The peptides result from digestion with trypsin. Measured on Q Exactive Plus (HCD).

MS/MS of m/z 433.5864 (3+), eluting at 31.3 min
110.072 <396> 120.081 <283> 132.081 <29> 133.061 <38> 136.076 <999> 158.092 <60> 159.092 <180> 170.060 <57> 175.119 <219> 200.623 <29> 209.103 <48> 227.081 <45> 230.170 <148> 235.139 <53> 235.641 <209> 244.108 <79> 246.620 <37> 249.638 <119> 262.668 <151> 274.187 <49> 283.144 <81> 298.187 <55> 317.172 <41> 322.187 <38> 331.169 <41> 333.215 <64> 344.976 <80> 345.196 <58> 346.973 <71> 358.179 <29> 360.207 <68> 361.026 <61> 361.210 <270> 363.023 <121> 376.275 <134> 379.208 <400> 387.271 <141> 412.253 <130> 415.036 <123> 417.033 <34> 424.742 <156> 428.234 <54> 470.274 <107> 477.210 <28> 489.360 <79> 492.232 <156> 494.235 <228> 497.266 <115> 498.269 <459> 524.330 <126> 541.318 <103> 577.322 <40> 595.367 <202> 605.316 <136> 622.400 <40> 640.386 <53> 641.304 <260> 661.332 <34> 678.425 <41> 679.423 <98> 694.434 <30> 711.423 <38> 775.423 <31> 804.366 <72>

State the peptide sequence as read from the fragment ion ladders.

Since the precursor at m/z 433.5864 has charge 3+, its neutral mass is 1297.737 Da.

y series, C-terminal end first, starting from the mass of water plus a proton (19.018):
y1 175.119: +156.101 = R
y2 274.187: +99.068 = V
y3 387.271: +113.084 = L/I
y4 524.330: +137.059 = H
y5 595.367: +71.037 = A
y6 694.434: +99.067 = V
MH+ minus the last y ion: 604.31 = unidentified residues

b series, N-terminal residue first, counted from a proton (1.007):
b1 345.196: +344.189 = D with the terminal +229.16
b2 492.232: +147.036 = M(+15.99)
b3 605.316: +113.084 = L/I
b5 775.423: +170.107 = a gap that fits A + V, or G + L/I (order open)

So the match is [+229.1629]-DM[+15.9949]LVAHLVR, and its mass works out to 1297.738 Da. These steps cannot tell L from I.

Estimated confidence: 99%
Annotated peaks: imm H at 110.07, y1+ at 175.12, y5+ at 595.37, b2+ at 492.23, y4++ at 262.67, whole tag at 230.17, y3+ at 387.27, b3+ at 605.32, p-CH4SO+++ at 412.25, y4+ at 524.33, b3-CH4SO+ at 541.32, y1-NH3+ at 158.09, b1+ at 345.20, y5++ at 298.19, b2-CH4SO+ at 428.23, b4-CH4SO+ at 640.39, y2+ at 274.19, a3+ at 577.32, int. AHL at 322.19, b5-CH4SO+ at 711.42, b5+ at 775.42, y6+ at 694.43